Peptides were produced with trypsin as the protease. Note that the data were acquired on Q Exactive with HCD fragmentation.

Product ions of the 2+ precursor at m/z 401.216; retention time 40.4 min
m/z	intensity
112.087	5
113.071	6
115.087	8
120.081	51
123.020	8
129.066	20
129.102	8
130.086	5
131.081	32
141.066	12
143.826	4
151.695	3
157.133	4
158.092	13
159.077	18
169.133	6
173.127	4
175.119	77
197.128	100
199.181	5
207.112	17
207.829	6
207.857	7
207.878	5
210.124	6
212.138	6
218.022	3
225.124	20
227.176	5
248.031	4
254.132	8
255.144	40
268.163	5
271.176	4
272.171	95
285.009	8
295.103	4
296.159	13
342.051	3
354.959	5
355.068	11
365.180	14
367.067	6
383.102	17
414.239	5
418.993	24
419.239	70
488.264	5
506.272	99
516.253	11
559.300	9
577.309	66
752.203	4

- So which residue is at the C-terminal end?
  R = arginine.

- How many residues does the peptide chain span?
  Residues: 7.

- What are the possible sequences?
  (pyro)-QIASFPR 0.99

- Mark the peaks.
  a2 197.128, y4 506.272, y2 272.171, y1 175.119, y3 419.239, y5 577.309, imm. F 120.081, y2-NH3 255.144, internal AS-CO 131.081, b2 225.124, internal AS 159.077, b2-H2O 207.112, b4-H2O 365.180, b3 296.159, y1-NH3 158.092, internal AS-H2O 141.066, y5-H2O 559.300, imm. R-NH3 112.087, y4-H2O 488.264, a3 268.163

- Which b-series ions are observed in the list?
  b2 and b3.

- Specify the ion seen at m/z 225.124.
  m/z 225.124 corresponds to b2, i.e. the first 2 residues (QI), charge 1+.

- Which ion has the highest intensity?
  The m/z 197.128 peak is a2, meaning the first 2 residues (QI), charge 1+, minus CO.

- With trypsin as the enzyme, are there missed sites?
  No.